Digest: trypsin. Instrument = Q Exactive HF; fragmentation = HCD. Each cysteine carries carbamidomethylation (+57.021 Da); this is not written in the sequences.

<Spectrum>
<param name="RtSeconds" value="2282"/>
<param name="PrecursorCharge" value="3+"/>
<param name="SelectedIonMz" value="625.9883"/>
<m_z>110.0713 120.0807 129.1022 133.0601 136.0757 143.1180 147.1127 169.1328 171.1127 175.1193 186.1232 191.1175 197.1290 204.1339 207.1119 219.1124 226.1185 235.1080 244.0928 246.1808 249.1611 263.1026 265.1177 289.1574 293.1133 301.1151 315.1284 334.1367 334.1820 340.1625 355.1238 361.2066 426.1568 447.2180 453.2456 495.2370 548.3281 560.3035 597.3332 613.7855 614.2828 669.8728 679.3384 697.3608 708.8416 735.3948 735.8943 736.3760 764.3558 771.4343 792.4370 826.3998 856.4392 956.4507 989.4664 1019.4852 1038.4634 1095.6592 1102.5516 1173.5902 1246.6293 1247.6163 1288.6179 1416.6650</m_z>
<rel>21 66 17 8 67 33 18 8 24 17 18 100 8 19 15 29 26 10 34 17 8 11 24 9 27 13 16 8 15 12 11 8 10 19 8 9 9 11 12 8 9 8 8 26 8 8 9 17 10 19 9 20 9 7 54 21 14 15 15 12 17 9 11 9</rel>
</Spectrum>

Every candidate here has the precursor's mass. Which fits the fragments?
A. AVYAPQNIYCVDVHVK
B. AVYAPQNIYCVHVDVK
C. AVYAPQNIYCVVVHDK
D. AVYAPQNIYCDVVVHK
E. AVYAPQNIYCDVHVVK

AVYAPQNIYCVHVDVK, candidate B. Match counts for b and y ions: 9 for A, 12 for B, 8 for C, 7 for D and 8 for E.

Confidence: very high, 99%
Peak labels: y(1)+ = 147.1127, y(2)+ = 246.1808, y(3)+ = 361.2066, y(5)+ = 597.3332, y(7)+ = 856.4392, y(8)+ = 1019.4852, y(10)+ = 1246.6293, y(12)++ = 736.3760, b(2)+ = 171.1127, b(3)+ = 334.1820, b(12)+ = 1416.6650, b(12)++ = 708.8416, y(1)-H2O+ = 129.1022, y(11)-NH3++ = 679.3384, a(2)+ = 143.1180, PQN internal = 340.1625, PQNI internal = 453.2456, imm. H = 110.0713, imm. Y = 136.0757